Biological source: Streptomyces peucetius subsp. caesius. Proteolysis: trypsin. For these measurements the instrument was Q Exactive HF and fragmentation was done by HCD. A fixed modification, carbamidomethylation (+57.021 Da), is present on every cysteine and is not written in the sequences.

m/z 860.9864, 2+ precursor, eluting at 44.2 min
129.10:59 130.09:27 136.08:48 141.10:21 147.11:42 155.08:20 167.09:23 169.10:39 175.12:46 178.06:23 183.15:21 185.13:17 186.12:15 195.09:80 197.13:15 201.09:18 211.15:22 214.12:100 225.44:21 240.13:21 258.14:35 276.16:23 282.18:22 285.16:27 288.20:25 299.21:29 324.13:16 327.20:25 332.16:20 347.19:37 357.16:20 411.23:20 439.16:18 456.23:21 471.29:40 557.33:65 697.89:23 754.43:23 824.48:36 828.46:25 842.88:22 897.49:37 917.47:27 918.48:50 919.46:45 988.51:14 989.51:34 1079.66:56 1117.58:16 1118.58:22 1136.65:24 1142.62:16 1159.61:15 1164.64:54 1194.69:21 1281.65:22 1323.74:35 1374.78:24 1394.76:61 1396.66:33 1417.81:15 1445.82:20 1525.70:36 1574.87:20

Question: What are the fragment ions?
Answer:
  147.11 y1 +K
  276.16 y2 +E
  347.19 y3 +A
  557.33 y5 +PL
  824.48 y8 +PGL
  1079.66 y10 +VR
  1194.69 y11 +D
  1323.74 y12 +E
  1394.76 y13 +A
  697.89 y13++
  754.43 y14++ +I
  214.12 b3 +GGV
  327.20 b4 +I
  897.49 b9
  1164.64 b12 +PGL
  1374.78 b14 +PL
  1445.82 b15 +A
  1574.87 b16 +E
  129.10 y1-H2O
  130.09 y1-NH3
  258.14 y2-H2O
  186.12 a3
  299.21 a4
  1136.65 a12
  155.08 PG internal
  183.15 LP-CO internal
  185.13 IA internal
  201.09 AE internal
  211.15 LP internal
  282.18 PLA internal
  411.23 PLAE internal

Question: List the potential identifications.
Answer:
1. GGVIAEDVRPGLPLAEK, probability 99%

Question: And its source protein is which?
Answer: D-3-phosphoglycerate dehydrogenase (serA, A0ABY6IC59), residues 317 to 333.

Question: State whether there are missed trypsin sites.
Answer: Count: 0.